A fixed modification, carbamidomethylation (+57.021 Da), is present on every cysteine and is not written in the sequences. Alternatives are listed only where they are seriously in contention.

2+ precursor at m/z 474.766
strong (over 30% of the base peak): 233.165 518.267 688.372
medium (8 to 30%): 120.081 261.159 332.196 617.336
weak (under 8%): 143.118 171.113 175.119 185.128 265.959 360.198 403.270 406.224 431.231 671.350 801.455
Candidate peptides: {"LFVRGDNK": 0.50}
Peak identities: b2+ = 261.159 | b6+ = 688.372 | b6-NH3+ = 671.350 | a2+ = 233.165 | imm F = 120.081

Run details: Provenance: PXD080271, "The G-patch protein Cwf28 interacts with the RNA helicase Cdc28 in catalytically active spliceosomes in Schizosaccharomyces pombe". Source species: Schizosaccharomyces pombe. Conditions of this sample: strain: h- cwf28-TAP::KanMX4; genotype: Cwf28 C-terminally TAP-tagged; material: tandem affinity purification eluate from cells; treatment: bait: Cwf28-TAP; medium: YE + 5S, 32 °C; extract: tandem affinity purification, tryptic digest. The enzyme used for digestion was trypsin. Mass spectrometer: LTQ Orbitrap Elite. Fragmentation method: HCD.